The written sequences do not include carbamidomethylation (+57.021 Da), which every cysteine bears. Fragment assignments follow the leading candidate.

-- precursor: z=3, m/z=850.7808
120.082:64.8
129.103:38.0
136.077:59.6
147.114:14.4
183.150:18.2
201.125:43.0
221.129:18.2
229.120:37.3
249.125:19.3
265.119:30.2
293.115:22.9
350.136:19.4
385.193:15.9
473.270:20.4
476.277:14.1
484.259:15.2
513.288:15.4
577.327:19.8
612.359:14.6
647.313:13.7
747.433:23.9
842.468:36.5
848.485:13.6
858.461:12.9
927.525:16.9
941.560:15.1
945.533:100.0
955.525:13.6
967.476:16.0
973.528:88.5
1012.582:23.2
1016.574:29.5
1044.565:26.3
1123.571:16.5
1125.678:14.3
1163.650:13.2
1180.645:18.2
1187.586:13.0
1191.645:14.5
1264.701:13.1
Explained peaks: -
Candidate: unknown
Measured neutral mass: 2549.321 Da

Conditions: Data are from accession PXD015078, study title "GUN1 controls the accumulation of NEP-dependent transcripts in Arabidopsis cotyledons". The sample material stems from Arabidopsis thaliana. Conditions of this sample: strain: Col-0; genotype: wild type; material: seedlings (cotyledons); treatment: lincomycin; time: 6 days after sowing; extract: soluble protein fraction. The sample was digested using trypsin. Mass spectrometer: Q Exactive.